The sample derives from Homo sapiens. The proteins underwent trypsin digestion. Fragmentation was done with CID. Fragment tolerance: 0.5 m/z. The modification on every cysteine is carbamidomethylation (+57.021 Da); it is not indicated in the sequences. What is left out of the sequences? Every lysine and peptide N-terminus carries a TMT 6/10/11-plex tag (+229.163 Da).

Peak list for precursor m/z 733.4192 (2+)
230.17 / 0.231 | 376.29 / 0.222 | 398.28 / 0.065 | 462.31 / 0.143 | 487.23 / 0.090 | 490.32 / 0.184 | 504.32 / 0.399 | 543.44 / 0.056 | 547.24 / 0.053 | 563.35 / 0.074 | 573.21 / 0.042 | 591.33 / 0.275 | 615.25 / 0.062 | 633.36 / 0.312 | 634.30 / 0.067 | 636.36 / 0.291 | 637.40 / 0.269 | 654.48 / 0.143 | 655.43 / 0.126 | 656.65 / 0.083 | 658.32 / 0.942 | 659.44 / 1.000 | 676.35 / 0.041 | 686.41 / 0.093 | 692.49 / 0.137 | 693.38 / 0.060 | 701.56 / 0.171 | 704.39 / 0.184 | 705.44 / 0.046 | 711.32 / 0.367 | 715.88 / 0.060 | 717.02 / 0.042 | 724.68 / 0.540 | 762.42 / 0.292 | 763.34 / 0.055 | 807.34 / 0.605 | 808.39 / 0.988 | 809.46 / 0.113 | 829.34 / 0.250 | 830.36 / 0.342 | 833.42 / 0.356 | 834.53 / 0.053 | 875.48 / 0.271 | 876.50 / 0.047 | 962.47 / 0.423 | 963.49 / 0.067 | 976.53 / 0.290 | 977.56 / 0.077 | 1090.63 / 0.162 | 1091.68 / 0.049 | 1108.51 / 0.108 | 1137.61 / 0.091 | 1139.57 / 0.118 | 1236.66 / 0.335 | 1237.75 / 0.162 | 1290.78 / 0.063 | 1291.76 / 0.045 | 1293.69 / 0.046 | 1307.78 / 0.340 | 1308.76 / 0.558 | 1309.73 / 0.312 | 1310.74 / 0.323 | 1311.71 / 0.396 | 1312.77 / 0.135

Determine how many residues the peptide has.
A total of 8 residues.

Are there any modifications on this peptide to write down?
Nope.

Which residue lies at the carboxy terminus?
It is lysine (K).

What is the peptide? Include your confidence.
PYTLEEQK
Match probability: 0.99
Alternatives: -

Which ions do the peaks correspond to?
| m/z | ion |
|---|---|
| 376.29 | y1 |
| 504.32 | y2 |
| 633.36 | y3 |
| 762.42 | y4 |
| 875.48 | y5 |
| 976.53 | y6 |
| 1139.57 | y7 |
| 490.32 | b2 |
| 591.33 | b3 |
| 704.39 | b4 |
| 833.42 | b5 |
| 962.47 | b6 |
| 1090.63 | b7 |
| 487.23 | y2-17 |
| 615.25 | y3-18 |
| 573.21 | b3-18 |
| 686.41 | b4-18 |
| 462.31 | a2 |
| 563.35 | a3 |
| 676.35 | a4 |
| 724.68 | prec-18(2+) |
| 634.30 | y3 iso1 |
| 705.44 | b4 iso1 |
| 763.34 | y4 iso1 |
| 834.53 | b5 iso1 |
| 876.50 | y5 iso1 |
| 963.49 | b6 iso1 |
| 977.56 | y6 iso1 |
| 1091.68 | b7 iso1 |

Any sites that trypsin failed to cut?
Zero missed sites.

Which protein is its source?
Sodium/potassium-transporting ATPase subunit beta-3 (ATP1B3, P54709), residues 116 to 123.

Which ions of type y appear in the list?
y1, y2, y3, y4, y5, y6 and y7.